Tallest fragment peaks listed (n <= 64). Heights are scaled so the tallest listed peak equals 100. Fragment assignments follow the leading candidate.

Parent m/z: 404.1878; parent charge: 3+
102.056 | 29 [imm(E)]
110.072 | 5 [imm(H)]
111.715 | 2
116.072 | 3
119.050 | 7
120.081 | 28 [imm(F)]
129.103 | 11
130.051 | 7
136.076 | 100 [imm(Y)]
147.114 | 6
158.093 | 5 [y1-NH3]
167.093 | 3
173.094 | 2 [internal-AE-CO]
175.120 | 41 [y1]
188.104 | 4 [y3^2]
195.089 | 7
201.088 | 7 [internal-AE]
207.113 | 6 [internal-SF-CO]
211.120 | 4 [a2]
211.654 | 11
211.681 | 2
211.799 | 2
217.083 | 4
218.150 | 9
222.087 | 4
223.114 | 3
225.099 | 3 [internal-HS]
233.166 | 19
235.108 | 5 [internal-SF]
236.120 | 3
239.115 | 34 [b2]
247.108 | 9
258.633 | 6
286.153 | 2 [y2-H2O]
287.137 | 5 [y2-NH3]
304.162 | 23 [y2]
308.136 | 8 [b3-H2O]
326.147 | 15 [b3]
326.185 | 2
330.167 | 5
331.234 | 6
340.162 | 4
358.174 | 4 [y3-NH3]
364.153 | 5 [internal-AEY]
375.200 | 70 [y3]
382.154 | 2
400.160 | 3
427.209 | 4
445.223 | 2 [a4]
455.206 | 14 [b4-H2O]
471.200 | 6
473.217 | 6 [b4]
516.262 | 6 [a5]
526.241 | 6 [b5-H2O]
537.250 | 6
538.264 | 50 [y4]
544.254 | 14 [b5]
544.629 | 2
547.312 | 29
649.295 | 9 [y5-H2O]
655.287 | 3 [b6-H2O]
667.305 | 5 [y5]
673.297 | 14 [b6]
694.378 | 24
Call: THSFAEYAER
ID confidence: near certain, 99%
Modified residues: none
Formula: C53H75N15O18
Precursor mass error: +0.1 ppm
Share of listed intensity explained: 72%
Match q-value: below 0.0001
Protein: Surfactin synthase subunit 1 (srfAA, P27206)
Organism: Bacillus subtilis
Order not fixed by the main ion series: T1-H2

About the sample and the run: This one is from Bacillus subtilis subsp. subtilis str. 168. Conditions of this sample: strain: 168. Peptides were generated by digestion with trypsin. Tandem mass spectra were obtained on Q Exactive.